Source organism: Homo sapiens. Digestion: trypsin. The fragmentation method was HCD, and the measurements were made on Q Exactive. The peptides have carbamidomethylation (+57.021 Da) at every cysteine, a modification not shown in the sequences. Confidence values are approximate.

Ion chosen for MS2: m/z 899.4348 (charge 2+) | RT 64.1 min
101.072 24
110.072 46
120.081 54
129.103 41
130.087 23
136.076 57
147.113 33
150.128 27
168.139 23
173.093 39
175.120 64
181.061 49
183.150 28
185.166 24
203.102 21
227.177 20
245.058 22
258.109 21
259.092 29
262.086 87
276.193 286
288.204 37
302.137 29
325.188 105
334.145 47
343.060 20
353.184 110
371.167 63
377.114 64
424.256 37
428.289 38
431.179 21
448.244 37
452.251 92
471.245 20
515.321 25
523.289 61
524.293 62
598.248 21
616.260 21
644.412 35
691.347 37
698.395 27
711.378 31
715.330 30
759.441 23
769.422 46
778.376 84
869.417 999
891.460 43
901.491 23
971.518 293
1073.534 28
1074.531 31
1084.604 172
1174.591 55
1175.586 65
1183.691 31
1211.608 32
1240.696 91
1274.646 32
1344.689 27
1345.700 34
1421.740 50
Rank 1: NM[Oxidation]DPLNDNVATLLHQS
Confidence: fair
Observed mass: 1796.855 Da
Peak labels: 371.167 = y3, 698.395 = y6, 769.422 = y7, 1211.608 = y11, 1421.740 = y13, 711.378 = y13(2+), 262.086 = b2, 377.114 = b3, 245.058 = b2-NH3, 101.072 = imm(Q), 110.072 = imm(H)